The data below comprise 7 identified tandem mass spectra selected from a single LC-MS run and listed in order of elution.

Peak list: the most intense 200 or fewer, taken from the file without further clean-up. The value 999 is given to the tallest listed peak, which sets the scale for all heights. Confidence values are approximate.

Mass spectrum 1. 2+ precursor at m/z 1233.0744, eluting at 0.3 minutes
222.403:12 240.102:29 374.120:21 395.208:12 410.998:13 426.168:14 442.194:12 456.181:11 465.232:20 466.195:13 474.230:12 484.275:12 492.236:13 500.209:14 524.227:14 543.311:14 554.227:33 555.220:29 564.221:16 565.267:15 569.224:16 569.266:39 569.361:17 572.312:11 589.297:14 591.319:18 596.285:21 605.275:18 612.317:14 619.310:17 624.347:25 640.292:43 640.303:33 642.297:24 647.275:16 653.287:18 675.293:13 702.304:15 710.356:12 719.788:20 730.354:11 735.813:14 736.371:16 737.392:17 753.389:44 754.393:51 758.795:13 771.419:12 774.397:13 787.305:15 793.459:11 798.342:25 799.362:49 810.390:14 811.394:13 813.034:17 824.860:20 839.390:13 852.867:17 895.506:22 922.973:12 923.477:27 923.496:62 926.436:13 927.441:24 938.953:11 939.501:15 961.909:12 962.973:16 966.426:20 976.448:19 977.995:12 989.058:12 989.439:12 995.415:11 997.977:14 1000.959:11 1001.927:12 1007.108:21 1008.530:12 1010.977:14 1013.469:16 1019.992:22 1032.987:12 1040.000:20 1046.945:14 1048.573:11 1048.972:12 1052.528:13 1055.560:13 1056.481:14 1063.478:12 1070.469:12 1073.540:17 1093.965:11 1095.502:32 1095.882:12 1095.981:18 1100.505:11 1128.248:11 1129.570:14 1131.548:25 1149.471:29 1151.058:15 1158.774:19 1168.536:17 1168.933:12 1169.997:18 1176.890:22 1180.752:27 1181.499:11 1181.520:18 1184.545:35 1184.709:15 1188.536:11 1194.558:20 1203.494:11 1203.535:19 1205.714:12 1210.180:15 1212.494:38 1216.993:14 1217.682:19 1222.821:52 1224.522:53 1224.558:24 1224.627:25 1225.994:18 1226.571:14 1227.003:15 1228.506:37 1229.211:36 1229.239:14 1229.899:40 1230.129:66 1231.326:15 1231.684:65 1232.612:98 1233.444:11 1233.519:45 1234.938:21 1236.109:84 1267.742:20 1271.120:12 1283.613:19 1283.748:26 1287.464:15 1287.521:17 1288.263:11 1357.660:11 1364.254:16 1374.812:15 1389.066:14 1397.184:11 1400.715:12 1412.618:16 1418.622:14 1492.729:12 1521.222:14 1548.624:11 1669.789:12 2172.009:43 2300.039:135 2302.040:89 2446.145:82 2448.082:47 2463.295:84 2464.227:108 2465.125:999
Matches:
1. YIYEALGIENDEEKPFQMEF (90%)
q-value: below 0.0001
Protein match: Methionine aminopeptidase (map, A0A3M7LEL4)
Order taken from the database: I2-Y3, G7-I8, N10-D11, P15-F16, M18-E19
Ion assignments: 2300.039 [b19]; 2302.040 [y19]; 923.496 [b8]; 753.389 [b6]; 569.266 [b4]; 1184.545 [y9]; 640.303 [b5]; 554.227 [y4]; 798.342 [y6]; 1224.558 [precursor-NH3^2]; 895.506 [a8]; 1013.469 [y17^2]; 426.168 [y3]; 1052.528 [b9]; 926.436 [y7]

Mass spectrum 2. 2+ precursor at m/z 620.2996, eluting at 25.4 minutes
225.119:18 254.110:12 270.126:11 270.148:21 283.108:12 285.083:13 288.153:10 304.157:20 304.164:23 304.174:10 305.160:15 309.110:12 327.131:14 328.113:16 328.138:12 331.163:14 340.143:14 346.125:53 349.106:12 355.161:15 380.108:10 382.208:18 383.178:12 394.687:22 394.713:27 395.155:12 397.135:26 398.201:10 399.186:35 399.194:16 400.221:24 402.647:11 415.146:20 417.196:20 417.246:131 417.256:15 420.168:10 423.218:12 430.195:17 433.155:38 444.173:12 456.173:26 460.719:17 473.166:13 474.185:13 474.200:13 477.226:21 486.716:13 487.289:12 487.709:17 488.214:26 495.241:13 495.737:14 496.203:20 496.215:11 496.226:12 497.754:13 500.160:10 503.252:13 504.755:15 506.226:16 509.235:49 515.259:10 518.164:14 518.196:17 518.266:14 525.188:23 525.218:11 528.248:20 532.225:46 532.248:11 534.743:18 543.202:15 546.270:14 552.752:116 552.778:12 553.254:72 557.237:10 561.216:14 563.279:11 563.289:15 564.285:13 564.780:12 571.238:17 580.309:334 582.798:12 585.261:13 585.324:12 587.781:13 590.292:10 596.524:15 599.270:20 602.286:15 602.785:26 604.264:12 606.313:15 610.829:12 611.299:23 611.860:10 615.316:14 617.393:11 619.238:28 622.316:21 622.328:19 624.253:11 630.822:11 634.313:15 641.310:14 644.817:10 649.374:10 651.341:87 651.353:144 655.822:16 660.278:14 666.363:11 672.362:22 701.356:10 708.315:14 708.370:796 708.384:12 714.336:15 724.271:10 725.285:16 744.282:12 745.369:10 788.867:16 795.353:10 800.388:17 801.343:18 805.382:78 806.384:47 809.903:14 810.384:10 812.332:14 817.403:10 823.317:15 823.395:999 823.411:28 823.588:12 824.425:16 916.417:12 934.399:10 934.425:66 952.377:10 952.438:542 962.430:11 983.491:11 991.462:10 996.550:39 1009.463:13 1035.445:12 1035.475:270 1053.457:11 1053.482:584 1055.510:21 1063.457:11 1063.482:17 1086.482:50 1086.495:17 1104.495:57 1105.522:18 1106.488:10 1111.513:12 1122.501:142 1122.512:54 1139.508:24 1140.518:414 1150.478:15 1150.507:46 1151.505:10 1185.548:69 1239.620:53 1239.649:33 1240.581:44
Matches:
1. VSTEDGAYLER (99%)
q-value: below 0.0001
Protein match: Elongation factor P (efp, A0A3M7TFM6)
Order taken from the database: E10-R11
Ion assignments: 823.395 [y7]; 708.370 [y6]; 1053.482 [y9]; 952.438 [y8]; 1140.518 [y10]; 580.309 [y4]; 1035.475 [y9-H2O]; 1122.501 [y10-H2O]; 417.246 [y3]; 651.341 [y5]; 805.382 [y7-H2O]; 934.425 [y8-H2O]; 346.125 [int. TED]; 806.384 [y7-H2O+i]; 532.225 [b5]; 433.155 [int. STED]; 399.186 [b4-H2O]; 400.221 [y3-NH3]; 611.299 [precursor-H2O^2]; 304.164 [y2]; 270.148 [b3-H2O]; 417.196 [b4]; 571.238 [b6-H2O]; 328.113 [int. TED-H2O]; 563.289 [y4-NH3]; 634.313 [y5-NH3]; 660.278 [b7]; 288.153 [b3]

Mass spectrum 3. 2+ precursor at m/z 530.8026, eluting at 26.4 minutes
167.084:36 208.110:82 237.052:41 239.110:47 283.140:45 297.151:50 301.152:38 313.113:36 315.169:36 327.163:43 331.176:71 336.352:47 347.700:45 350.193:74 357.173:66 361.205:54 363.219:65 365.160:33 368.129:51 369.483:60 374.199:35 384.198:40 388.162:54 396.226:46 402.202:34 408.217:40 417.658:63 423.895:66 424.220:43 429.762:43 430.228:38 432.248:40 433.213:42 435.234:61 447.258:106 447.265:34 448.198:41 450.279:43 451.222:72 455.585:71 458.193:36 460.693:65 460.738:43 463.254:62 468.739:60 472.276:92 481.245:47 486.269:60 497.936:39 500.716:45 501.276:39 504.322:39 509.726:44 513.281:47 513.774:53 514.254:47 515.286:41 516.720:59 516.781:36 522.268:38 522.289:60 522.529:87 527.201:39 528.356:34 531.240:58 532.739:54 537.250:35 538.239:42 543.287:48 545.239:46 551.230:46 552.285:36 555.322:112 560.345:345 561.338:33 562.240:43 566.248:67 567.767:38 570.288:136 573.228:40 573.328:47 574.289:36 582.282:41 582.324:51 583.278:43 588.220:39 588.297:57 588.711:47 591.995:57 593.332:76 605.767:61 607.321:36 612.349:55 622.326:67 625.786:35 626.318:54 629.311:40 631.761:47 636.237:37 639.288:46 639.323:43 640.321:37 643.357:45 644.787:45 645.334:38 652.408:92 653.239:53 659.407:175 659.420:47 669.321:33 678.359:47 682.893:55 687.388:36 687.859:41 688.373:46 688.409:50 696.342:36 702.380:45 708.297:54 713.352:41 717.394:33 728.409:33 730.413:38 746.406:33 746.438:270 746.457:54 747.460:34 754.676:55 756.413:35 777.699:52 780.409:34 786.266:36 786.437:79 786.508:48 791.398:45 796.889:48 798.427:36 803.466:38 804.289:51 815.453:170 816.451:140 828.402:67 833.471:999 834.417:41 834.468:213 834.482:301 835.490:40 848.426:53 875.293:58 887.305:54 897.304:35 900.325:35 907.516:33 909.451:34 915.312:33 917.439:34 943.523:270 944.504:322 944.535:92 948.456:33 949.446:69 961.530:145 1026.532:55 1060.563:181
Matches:
1. VQSSVLNSVK (99%)
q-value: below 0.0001
Order taken from the database: N7-K10
Ion assignments: 833.471 [y8]; 560.345 [y5]; 944.504 [y9-NH3]; 834.482 [y8+i]; 943.523 [y9-H2O]; 746.438 [y7]; 834.468 [y8+i]; 659.407 [y6]; 815.453 [y8-H2O]; 961.530 [y9]; 816.451 [y8-H2O+i]; 447.258 [y4]; 522.289 [precursor-NH3^2]; 297.151 [b3-H2O]; 283.140 [int. NSV-H2O]; 835.490 [y8+2i]; 301.152 [int. NSV]; 430.228 [y4-NH3]; 315.169 [b3]; 402.202 [b4]

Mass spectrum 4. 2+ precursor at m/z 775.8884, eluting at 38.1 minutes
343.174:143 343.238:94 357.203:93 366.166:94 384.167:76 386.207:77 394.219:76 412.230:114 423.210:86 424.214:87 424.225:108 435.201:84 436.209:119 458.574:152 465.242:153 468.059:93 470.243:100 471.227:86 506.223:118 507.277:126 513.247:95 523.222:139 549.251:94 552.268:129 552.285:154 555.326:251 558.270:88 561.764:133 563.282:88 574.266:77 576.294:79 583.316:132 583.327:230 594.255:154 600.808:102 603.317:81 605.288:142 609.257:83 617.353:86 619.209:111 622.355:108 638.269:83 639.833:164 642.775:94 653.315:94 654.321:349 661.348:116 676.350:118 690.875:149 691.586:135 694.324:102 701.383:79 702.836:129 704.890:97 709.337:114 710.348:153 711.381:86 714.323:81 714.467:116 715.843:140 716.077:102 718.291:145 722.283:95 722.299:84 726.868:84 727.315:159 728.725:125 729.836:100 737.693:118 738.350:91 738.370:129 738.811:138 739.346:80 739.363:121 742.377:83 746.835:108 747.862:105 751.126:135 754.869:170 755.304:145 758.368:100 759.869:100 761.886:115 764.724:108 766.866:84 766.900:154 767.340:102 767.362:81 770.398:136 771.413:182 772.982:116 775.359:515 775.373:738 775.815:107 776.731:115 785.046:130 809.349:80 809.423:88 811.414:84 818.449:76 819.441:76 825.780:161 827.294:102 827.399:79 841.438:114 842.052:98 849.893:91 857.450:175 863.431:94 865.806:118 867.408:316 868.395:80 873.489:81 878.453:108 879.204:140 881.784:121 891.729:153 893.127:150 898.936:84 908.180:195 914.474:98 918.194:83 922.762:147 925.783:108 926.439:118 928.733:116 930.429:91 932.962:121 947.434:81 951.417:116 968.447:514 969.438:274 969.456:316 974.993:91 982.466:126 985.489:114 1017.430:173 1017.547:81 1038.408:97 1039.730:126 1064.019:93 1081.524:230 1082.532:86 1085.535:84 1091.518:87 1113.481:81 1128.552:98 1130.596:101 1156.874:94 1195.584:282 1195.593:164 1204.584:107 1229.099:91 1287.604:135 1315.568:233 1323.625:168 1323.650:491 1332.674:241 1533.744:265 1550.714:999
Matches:
1. NLQNITEWQYNK (99%)
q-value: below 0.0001
Order taken from the database: N1-L2, Y10-K12
Ion assignments: 968.447 [y7]; 867.408 [y6]; 969.456 [y7+i]; 1195.584 [y9]; 555.326 [a5]; 1081.524 [y8]; 1323.625 [y10]; 552.285 [y4]; 766.900 [precursor-H2O^2]; 710.348 [y11-NH3^2]; 583.316 [b5]; 738.370 [y5]; 982.466 [b8-NH3]; 951.417 [y7-NH3]; 424.225 [y3]; 470.243 [b4]; 653.315 [y10-H2O^2]; 1082.532 [y8+i]

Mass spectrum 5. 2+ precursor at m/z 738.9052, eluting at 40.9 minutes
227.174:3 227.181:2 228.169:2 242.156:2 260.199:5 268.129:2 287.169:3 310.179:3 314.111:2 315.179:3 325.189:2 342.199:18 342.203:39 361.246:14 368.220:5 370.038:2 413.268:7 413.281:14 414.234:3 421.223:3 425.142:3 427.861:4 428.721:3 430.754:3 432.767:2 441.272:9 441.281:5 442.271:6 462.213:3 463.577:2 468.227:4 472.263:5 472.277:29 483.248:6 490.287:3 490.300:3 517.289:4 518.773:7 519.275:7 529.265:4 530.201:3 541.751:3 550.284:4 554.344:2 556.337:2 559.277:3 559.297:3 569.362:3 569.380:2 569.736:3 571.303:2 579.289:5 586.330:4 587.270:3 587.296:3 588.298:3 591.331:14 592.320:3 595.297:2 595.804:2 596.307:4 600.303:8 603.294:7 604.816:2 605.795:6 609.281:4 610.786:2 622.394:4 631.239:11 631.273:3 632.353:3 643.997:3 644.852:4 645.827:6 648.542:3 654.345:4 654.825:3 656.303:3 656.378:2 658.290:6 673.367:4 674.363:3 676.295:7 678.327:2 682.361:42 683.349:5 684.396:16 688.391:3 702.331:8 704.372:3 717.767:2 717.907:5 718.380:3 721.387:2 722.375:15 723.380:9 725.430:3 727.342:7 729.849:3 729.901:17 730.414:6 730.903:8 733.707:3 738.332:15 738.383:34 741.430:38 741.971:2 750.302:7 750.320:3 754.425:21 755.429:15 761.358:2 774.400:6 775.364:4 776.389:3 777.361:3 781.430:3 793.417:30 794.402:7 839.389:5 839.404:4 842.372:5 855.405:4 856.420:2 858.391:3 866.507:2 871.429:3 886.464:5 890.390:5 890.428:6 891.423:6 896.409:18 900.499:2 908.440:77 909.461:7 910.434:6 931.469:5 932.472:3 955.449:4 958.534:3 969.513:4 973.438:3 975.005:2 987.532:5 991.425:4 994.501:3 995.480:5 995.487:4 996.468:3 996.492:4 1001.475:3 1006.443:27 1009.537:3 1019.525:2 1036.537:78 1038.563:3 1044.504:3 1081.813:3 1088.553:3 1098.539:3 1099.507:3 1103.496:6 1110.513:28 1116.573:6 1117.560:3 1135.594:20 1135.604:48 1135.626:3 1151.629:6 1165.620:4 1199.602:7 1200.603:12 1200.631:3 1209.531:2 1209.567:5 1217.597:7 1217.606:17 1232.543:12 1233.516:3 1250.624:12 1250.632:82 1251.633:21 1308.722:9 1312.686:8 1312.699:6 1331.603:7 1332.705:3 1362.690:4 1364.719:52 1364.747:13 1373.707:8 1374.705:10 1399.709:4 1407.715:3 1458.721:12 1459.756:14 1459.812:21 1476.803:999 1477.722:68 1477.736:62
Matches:
1. ILDVKDAMTETLK (99%)
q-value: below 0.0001
Order taken from the database: L12-K13
Ion assignments: 1476.803 [precursor]; 1250.632 [y11]; 1036.537 [y9]; 908.440 [y8]; 1135.604 [y10]; 682.361 [y12^2]; 342.203 [b3]; 793.417 [y7]; 472.277 [y4-H2O]; 1251.633 [y11+i]; 729.901 [precursor-H2O^2]; 1217.606 [b11]; 684.396 [b6]; 722.375 [y6]; 361.246 [y3]; 591.331 [y5]; 723.380 [y6+i]; 441.272 [b4]; 1312.686 [b12-H2O]; 600.303 [b11-H2O^2]; 519.275 [y9^2+i]; 518.773 [y9^2]; 1199.602 [b11-H2O]; 1116.573 [b10]; 891.423 [y8-H2O+i]; 890.428 [y8-H2O]; 260.199 [y2]; 886.464 [b8]; 969.513 [b9-H2O]; 776.389 [y7-NH3]; 559.297 [y10-H2O^2]; 569.362 [b5]; 414.234 [int. VKDA]; 704.372 [y6-H2O]; 490.287 [y4]; 227.174 [b2]

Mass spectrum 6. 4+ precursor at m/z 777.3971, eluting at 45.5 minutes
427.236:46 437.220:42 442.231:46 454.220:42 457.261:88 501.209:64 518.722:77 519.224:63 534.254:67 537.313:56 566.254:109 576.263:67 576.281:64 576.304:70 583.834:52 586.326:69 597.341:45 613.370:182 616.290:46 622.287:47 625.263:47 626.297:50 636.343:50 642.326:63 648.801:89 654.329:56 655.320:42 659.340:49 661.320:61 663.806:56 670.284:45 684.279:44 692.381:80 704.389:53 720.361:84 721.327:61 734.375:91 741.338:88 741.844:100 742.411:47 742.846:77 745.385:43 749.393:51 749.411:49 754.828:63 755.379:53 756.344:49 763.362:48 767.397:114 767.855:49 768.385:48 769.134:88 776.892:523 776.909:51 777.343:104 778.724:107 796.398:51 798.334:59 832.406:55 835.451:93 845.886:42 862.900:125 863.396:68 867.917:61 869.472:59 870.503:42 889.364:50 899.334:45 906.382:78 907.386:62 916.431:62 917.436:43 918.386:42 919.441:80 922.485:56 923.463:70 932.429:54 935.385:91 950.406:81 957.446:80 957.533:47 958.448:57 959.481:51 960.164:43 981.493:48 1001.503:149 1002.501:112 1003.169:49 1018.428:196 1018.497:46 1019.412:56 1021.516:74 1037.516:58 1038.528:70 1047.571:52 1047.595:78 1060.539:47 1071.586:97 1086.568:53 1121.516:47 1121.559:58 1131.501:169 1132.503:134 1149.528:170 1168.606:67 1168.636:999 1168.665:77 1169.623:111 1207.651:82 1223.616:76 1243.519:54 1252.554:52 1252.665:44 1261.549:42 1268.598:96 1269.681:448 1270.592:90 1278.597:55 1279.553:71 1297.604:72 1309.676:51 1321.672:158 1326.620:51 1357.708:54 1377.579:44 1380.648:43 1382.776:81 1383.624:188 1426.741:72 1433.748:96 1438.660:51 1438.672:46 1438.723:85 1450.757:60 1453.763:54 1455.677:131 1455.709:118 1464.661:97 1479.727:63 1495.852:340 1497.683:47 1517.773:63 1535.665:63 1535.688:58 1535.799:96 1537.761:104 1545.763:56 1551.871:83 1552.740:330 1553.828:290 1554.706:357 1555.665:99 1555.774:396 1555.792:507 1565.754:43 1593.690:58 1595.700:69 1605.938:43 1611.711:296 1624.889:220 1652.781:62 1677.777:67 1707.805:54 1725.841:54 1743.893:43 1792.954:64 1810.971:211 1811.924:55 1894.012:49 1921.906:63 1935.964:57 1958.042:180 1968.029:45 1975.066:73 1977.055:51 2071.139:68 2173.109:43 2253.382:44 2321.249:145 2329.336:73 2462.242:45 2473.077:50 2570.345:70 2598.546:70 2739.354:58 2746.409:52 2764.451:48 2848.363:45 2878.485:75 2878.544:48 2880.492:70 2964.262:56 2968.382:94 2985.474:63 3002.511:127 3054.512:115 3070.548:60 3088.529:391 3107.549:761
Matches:
1. NNGGGHFNHTLFWEILTPGGSKEPVGNVK (99%)
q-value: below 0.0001
Order taken from the database: G5-H6, P24-K29
Ion assignments: 1168.636 [y12]; 1269.681 [y13]; 1495.852 [y15]; 1611.711 [b14]; 1624.889 [y16]; 1810.971 [y17]; 1018.428 [b10-H2O]; 613.370 [y6]; 1958.042 [y18]; 1149.528 [b11]; 1131.501 [b11-H2O]; 1132.503 [b11-H2O+i]; 862.900 [b15^2]; 566.254 [b11-H2O^2]; 741.844 [b13^2]; 1071.586 [y11]; 1464.661 [b13-H2O]; 935.385 [b9]; 648.801 [b12^2]; 1382.776 [y14]; 919.441 [b16^2]; 518.722 [b10^2]; 2878.485 [y27]; 1279.553 [b12-NH3]; 576.304 [y12-NH3^2]; 2570.345 [y23]; 2071.139 [y19]; 863.396 [b15^2+i]; 1792.954 [y17-H2O]; 576.281 [int. LFWE]; 1921.906 [b17-NH3]; 519.224 [b10^2+i]; 798.334 [b8]; 1593.690 [b14-H2O]; 1019.412 [b10-NH3]; 1278.597 [b12-H2O]; 2746.409 [y25-H2O]; 2764.451 [y25]; 742.411 [y7]; 957.533 [y9]; 427.236 [y8-NH3^2]; 442.231 [int. SKEP]; 1018.497 [b18^2]; 1252.665 [y13-NH3]; 684.279 [b7]; 960.164 [y27^3]; 870.503 [y8]

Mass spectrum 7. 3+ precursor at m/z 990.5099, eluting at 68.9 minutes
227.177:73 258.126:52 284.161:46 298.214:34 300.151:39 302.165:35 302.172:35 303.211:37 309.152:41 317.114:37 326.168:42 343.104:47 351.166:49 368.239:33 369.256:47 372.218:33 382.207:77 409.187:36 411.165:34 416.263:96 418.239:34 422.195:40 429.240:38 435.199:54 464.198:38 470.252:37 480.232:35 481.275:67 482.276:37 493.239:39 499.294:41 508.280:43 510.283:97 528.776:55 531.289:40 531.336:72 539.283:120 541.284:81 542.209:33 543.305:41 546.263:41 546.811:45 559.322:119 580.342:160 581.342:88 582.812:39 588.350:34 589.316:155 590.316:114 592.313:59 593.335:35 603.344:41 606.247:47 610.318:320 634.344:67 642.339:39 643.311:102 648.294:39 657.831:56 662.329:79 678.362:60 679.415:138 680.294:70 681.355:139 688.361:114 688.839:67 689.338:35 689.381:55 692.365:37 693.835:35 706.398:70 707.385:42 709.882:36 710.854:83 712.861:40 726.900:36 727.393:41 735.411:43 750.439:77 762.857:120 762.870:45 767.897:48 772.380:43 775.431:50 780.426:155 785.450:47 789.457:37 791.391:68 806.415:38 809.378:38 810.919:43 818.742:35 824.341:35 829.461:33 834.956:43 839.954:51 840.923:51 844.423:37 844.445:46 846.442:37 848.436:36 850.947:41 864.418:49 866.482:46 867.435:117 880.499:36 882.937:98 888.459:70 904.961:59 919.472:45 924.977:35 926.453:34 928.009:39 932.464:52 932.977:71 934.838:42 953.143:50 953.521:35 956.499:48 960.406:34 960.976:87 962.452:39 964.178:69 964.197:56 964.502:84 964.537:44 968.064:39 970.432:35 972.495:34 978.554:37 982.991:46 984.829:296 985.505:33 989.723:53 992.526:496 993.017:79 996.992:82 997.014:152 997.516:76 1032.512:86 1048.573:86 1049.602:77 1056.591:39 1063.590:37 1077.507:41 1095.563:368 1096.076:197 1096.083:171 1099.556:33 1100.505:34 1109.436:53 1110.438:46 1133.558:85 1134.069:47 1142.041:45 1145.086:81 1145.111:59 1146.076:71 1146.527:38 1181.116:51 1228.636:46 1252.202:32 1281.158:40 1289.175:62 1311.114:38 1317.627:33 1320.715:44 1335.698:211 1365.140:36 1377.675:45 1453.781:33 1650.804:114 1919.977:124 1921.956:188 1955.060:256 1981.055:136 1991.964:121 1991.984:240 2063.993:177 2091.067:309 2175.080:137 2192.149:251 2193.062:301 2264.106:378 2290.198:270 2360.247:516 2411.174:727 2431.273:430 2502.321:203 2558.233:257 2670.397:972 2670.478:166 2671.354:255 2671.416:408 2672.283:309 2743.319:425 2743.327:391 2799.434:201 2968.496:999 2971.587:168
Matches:
1. LLANFFAQTEALAFGKTEEEVENELR (90%)
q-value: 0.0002
Protein match: Glucose-6-phosphate isomerase (pgi, A0A3M7LCY7)
Order taken from the database: Q8-L12, A13-T17, E20-E22, N23-R26
Ion assignments: 2411.174 [y21]; 2743.319 [y24]; 2264.106 [y20]; 2672.283 [y23]; 2193.062 [y19]; 984.829 [precursor-NH3^3]; 2558.233 [y22]; 2175.080 [y19-H2O]; 559.322 [b5]; 1650.804 [y14]; 643.311 [y5-NH3]; 1032.512 [b19-H2O^2]; 227.177 [b2]; 706.398 [b6]; 888.459 [y7]; 531.289 [y4]; 1146.527 [y9]; 409.187 [int. NFF]; 298.214 [b3]

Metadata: The sample was obtained from Chryseobacterium nematophagum. Overnight culture supernatants were filtered and proteins precipitated with TCA, then digested with trypsin by FASP. Peptides were run by nanoLC on a C18 Aurora column coupled to a timsTOF HT in DDA-PASEF mode. Sample conditions: material: culture supernatant (secreted proteins); time: overnight culture; extract: TCA precipitation. Peptides were produced with trypsin as the protease. Mass spectrometer: timsTOF HT.